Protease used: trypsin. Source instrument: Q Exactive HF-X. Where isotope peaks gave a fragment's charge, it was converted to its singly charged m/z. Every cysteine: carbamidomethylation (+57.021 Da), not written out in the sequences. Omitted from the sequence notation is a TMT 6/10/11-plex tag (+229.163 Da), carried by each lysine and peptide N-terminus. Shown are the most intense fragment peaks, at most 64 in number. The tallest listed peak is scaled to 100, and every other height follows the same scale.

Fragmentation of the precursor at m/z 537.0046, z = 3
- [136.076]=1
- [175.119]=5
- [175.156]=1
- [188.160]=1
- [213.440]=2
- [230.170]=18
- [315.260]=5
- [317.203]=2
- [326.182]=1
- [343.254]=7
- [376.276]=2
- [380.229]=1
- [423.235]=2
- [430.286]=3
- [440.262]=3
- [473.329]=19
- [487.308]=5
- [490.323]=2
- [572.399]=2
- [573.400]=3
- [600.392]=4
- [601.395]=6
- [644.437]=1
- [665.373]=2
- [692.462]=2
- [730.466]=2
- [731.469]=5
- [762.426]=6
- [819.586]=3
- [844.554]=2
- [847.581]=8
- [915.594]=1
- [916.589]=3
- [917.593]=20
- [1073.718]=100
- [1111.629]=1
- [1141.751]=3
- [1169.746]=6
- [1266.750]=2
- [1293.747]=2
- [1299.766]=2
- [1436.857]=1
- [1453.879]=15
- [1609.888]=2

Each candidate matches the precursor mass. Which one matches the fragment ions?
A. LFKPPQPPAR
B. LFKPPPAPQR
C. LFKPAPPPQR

A, namely LFKPPQPPAR. Matches among the b and y ions: 9 for A, 7 for B and 7 for C.

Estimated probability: 0.99
Matched peaks: 175.12: y1 | 440.26: y4 | 665.37: y6 | 762.43: y7 | 1266.75: y9 | 343.25: b1 | 490.32: b2 | 847.58: b3 | 1169.75: b6 | 326.18: y3-NH3 | 423.24: y4-NH3 | 315.26: a1 | 819.59: a3 | 1141.75: a6 | 230.17: cleaved tag